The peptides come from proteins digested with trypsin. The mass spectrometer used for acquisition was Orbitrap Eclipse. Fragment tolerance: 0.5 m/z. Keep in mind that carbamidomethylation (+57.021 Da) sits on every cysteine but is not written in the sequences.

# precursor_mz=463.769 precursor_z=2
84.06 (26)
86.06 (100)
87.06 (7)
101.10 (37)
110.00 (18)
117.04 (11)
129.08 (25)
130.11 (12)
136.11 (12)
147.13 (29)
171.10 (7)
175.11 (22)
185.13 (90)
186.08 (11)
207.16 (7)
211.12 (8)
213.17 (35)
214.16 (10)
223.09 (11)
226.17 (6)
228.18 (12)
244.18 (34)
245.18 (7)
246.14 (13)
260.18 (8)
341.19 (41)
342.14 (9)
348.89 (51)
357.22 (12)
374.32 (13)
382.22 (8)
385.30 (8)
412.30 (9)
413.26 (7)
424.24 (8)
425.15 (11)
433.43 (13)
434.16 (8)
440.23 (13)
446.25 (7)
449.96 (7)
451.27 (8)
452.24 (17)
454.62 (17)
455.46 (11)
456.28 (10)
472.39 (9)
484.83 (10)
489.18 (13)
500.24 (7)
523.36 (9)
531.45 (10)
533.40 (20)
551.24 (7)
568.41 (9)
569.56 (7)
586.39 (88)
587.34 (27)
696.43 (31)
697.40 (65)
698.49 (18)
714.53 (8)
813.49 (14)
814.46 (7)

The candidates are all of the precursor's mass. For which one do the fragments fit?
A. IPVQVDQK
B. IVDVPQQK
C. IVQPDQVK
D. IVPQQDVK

C; IVQPDQVK.

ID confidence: almost certain
Assigned peaks:
- 185.13: a2
- 586.39: y5
- 697.40: y6-NH3
- 341.19: b3
- 213.17: b2
- 147.13: y1
- 587.34: y5 iso1
- 129.08: y1-H2O
- 698.49: y6-NH3 iso1
- 813.49: y7
- 489.18: y4
- 374.32: y3
- 246.14: y2
- 357.22: y3-NH3
- 228.18: y2-H2O
- 714.53: y6
- 814.46: y7 iso1